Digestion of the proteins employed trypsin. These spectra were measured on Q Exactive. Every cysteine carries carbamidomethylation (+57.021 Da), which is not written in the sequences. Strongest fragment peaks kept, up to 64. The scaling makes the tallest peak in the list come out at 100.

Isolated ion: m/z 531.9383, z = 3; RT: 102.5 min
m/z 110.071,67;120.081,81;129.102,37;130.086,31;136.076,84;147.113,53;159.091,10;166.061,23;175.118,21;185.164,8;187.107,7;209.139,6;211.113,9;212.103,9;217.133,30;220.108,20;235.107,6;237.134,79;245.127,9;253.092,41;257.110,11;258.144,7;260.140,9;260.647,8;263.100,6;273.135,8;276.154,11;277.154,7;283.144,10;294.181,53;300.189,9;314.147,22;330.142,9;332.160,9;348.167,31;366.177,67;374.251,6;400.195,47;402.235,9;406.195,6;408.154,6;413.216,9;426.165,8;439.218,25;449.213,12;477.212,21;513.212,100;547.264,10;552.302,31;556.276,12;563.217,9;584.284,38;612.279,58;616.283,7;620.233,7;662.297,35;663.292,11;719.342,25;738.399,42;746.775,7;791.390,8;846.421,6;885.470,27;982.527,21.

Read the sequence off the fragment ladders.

The precursor's neutral mass is 1592.793 Da, given m/z 531.9383 and charge 3+.

y series, read from the C-terminus, starting from water plus a proton (19.018):
y1 147.113: +128.095 = K
y2 276.154: +129.041 = E
y3 439.218: +163.064 = Y
y4 552.302: +113.084 = L/I
y? 738.399: +186.097 = perhaps W, or S + V (order unknown)
y? 885.470: +147.071 = F
y? 982.527: +97.057 = P
Between the last y ion and the whole peptide (MH+): 611.27 = a gap (residues unknown)

b ladder as read from the N-terminus, with a proton (1.007) as the base:
b2 253.092: +252.085 = perhaps D + H (order unknown)
b3 366.177: +113.085 = L/I
b4 513.212: +147.035 = M(+15.99)
b5 612.279: +99.067 = V

Result: [252.085 Da]LM[Oxidation]VPF[186.097 Da]LYEK, incomplete where a mass is shown. L is written for L/I.

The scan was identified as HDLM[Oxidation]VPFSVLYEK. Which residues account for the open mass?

Gap 252.085 -> HD (252.086)
Gap 186.097 -> SV (186.100)
Calculated mass 1592.791 Da; observed 1592.793 Da.

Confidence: 0.99
Assigned peaks: {"147.113": "y1 +K", "276.154": "y2 +E", "439.218": "y3 +Y", "552.302": "y4 +L", "738.399": "y6 +SV", "885.470": "y7 +F", "982.527": "y8 +P", "253.092": "b2 +HD", "366.177": "b3 +L", "513.212": "b4 +M[Oxidation]", "257.110": "b4 2+", "612.279": "b5 +V", "129.102": "y1-H2O", "130.086": "y1-NH3", "258.144": "y2-H2O", "348.167": "b3-H2O", "449.213": "b4-CH4SO", "584.284": "a5", "187.107": "int(SV)", "217.133": "int(PF-CO)", "235.107": "int(FS)", "245.127": "int(PF)", "277.154": "int(LY)", "300.189": "int(SVL)", "314.147": "int(PFS-H2O)", "332.160": "int(PFS)", "406.195": "int(LYE)", "110.071": "immonium H", "120.081": "immonium F", "136.076": "immonium Y"}
Likely interfering peptide: VHYFDPNYFDFK, 3+, precursor 531.25. Ions: b2 237.134, y2 294.181, b3 400.195, b4 547.264, y4 556.276, y5 719.342